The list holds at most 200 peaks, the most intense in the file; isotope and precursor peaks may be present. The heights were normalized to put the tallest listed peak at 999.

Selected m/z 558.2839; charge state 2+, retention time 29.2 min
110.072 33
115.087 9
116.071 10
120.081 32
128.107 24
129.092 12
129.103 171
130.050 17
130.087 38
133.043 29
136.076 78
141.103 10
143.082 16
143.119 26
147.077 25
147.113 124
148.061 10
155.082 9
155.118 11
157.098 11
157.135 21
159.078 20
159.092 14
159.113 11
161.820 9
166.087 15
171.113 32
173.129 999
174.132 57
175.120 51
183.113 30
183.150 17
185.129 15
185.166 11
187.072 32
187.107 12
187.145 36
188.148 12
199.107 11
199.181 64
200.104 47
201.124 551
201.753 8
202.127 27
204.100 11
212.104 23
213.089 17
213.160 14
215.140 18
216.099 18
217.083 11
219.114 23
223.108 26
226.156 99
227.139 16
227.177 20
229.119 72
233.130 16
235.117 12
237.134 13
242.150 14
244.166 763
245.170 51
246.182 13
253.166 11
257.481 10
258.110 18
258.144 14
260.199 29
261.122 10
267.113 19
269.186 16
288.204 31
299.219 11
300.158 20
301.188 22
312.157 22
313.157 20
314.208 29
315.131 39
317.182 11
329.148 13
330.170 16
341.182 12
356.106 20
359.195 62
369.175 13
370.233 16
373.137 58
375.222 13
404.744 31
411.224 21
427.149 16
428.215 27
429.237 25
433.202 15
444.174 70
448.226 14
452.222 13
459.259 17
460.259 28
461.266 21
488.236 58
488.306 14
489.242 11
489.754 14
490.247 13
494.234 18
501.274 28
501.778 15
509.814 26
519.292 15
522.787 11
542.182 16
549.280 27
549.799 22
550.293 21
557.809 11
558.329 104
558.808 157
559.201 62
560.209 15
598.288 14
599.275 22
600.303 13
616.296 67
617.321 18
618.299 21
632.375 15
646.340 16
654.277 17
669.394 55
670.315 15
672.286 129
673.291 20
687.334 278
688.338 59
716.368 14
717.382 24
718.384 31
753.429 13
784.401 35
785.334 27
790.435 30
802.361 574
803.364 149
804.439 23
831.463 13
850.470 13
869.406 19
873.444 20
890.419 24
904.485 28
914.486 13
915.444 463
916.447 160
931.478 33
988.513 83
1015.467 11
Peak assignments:
- y1 +K, 147.113
- y2 +P, 244.166
- y3 +D, 359.195
- y4 +E, 488.236
- y5 +Q, 616.296
- y6 +A, 687.334
- y7 +D, 802.361
- y8 +I, 915.444
- b2 +SL, 201.124
- b3 +I, 314.208
- b4 +D, 429.237
- y1-H2O, 129.103
- y1-NH3, 130.087
- y2-H2O, 226.156
- y2-NH3, 227.139
- y3-H2O, 341.182
- y5-H2O, 598.288
- y5-NH3, 599.275
- y7-NH3, 785.334
- b2-H2O, 183.113
- b4-H2O, 411.224
- a2, 173.129
- precursor-H2O++, 549.280
- internal DA-CO, 159.078
- internal DA, 187.072
- internal LI-CO, 199.181
- internal AQ, 200.104
- internal DP, 213.089
- internal LI, 227.177
- internal ID, 229.119
- internal QE, 258.110
- internal IDA, 300.158
- internal DAQ, 315.131
- internal AQE, 329.148
- internal QED, 373.137
- internal IDAQ, 428.215
- internal DAQE, 444.174
- a2 iso1, 174.132
- b2 iso1, 202.127
- y2 iso1, 245.170
- y4 iso1, 489.242
- y6 iso1, 688.338
- y7 iso1, 803.364
- y8 iso1, 916.447
Best hit: SLIDAQEDPK - almost certain
Mods: none; Formula: C47H78N12O19; Calculated monoisotopic mass: 1114.5506 Da; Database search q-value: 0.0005; Precursor neutral mass: 1114.553 Da

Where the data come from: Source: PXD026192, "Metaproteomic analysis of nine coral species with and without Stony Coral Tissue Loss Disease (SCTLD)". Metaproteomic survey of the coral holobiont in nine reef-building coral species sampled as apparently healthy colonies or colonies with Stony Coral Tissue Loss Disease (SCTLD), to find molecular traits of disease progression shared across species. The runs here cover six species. Sample conditions: organism: Pseudodiploria clivosa; material: coral nubbin (tissue with skeleton). The protein sample was treated with trypsin for digestion. Instrument: Orbitrap Fusion Lumos.